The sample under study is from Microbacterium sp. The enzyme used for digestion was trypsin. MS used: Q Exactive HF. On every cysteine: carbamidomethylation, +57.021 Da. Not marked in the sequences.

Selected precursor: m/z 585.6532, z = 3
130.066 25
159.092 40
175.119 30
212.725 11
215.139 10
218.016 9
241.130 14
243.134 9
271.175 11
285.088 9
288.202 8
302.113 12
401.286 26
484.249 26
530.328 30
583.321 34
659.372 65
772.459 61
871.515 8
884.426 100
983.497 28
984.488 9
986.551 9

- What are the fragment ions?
  175.12 y1, 288.20 y2, 401.29 y3, 530.33 y4, 659.37 y5, 772.46 y6, 871.52 y7, 986.55 y8, 484.25 b4, 583.32 b5, 884.43 b7, 983.50 b8, 271.18 y2-NH3, 241.13 b2-NH3, 215.14 int. LE-CO, 243.13 int. LE, 302.11 int. WD, 159.09 imm. W

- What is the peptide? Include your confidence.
  TRPEVWDVLEEIIR (99%)

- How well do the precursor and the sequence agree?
  Calc. m/z 585.6527, error +0.8 ppm.